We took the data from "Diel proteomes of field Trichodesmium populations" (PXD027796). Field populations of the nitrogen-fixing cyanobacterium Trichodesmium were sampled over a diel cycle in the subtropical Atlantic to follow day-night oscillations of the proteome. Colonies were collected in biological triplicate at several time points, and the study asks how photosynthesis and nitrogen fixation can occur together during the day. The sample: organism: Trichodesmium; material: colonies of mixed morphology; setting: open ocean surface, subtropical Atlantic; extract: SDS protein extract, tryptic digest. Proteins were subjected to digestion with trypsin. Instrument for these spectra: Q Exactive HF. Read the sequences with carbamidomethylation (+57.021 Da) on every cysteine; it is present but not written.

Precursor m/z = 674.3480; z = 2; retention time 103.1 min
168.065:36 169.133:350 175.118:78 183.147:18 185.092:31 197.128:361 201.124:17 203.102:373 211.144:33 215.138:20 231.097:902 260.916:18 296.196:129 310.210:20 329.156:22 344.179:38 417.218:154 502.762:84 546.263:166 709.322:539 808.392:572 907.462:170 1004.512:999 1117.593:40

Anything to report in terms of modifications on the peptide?
Modifications to report: none.

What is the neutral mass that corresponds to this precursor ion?
1346.681 Da [(m/z − 1.00728) × 2].

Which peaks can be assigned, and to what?
175.12 → y1+
417.22 → y4+
546.26 → y5+
709.32 → y6+
808.39 → y7+
907.46 → y8+
1004.51 → y9+
502.76 → y9++
1117.59 → y10+
231.10 → b2+
344.18 → b3+
329.16 → y3-NH3+
203.10 → a2+
169.13 → PV-CO internal
183.15 → LP-CO internal
197.13 → PV internal
211.14 → LP internal
296.20 → PVV internal
310.21 → LPV internal

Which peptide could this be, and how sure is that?
TELPVVYEANGR - 0.99

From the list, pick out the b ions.
b2 and b3.

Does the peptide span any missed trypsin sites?
No missed sites.

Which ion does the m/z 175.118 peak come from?
You are looking at y1+ at m/z 175.118, which corresponds to the last residue (R), charge 1+.

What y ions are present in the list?
y1, y4, y5, y6, y7, y8, y9 and y10.